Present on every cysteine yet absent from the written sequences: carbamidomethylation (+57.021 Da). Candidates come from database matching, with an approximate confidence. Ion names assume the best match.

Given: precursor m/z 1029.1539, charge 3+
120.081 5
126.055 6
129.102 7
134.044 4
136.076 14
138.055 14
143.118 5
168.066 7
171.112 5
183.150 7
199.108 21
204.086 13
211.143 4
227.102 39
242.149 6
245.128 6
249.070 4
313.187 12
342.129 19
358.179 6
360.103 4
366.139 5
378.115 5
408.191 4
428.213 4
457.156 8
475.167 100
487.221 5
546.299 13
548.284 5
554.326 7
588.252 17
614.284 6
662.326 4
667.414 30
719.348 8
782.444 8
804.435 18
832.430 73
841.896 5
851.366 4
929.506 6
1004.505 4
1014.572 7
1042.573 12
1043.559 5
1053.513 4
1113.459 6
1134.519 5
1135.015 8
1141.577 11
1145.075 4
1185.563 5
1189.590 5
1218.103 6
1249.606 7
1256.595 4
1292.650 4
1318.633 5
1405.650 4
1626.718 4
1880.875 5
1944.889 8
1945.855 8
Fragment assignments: {"134.044": "y1 +D", "249.070": "y2 +D", "378.115": "y3 +E", "475.167": "y4 +P", "588.252": "y5 +L", "1141.577": "y10", "1256.595": "y11 +D", "548.284": "b4", "662.326": "b5 +N", "719.348": "b6 +G", "832.430": "b7 +L", "1042.573": "b9 +PI", "1189.590": "b10 +M[Oxidation]", "1318.633": "b11 +E", "841.896": "b14++ +SNY", "1944.889": "b16 +FD", "1185.563": "b20++", "1249.606": "b21++ +Q", "360.103": "y3-H2O", "457.156": "y4-H2O", "1880.875": "b16-CH4SO", "804.435": "a7", "1014.572": "a9", "143.118": "internal GL-CO", "171.112": "internal GL", "183.150": "internal LP-CO", "199.108": "internal PE-CO", "211.143": "internal LP", "227.102": "internal PE", "242.149": "internal IQ", "313.187": "internal PSK", "342.129": "internal PED", "358.179": "internal PIM[Oxidation]", "428.213": "internal DPSK", "487.221": "internal PIM[Oxidation]E", "554.326": "internal PSKIQ", "667.414": "internal PSKIQL", "120.081": "imm. F", "136.076": "imm. Y"}
Peptide call: YREVNGLPIM[Oxidation]ESNYFDPSKIQLPEDD, probability 0.99
Monoisotopic mass: 3084.4386 Da; Share of listed intensity explained: 77%; Cleavages seen: 16 of 25; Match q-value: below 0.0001; From protein: NADH dehydrogenase [ubiquinone] 1 beta subcomplex subunit 11, mitochondrial (Ndufb11, O09111); Position in protein: 126-151

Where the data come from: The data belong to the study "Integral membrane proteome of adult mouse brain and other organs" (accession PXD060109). Source species: Mus musculus. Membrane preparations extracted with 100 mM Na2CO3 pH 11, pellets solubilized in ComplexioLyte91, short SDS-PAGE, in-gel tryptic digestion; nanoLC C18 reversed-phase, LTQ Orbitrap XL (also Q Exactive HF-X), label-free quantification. Sample conditions: genotype: wild type; material: kidney; extract: integral membrane fraction (carbonate-extracted); time: adult. Enzyme used for proteolysis: trypsin.